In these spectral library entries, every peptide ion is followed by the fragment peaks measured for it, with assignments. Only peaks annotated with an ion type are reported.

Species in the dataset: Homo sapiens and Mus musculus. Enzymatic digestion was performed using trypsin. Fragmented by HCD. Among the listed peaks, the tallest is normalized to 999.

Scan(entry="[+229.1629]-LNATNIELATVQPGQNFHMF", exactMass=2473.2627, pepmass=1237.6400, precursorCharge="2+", peaks=[
    (110.071,451,"Imm-H"),
    (230.170,999,"whole tag"),
    (269.107,365,"int. HM"),
    (283.140,273,"int. QPG"),
    (285.135,277,"int. FH"),
    (315.260,256,"a1"),
    (343.255,348,"b1"),
    (397.184,193,"int. PGQN"),
    (399.176,178,"int. NFH"),
    (416.176,122,"y3-H2O"),
    (434.187,299,"y3"),
    (457.298,383,"b2"),
    (500.341,204,"a3"),
    (528.336,299,"b3"),
    (544.253,200,"int. PGQNF"),
    (629.385,264,"b4"),
    (681.313,209,"int. PGQNFH"),
    (715.431,164,"a5"),
    (743.427,862,"b5"),
    (828.518,163,"a6"),
    (856.513,420,"b6"),
    (977.433,139,"y8"),
    (985.555,731,"b7"),
    (1098.638,330,"b8"),
    (1099.641,377,"b8 iso1"),
    (1169.676,233,"b9"),
    (1170.682,320,"b9 iso1"),
    (1252.712,123,"b10-H2O"),
    (1253.719,188,"b10-H2O iso1"),
    (1270.724,133,"b10"),
    (1271.731,190,"b10 iso1")
])
Certainty: secure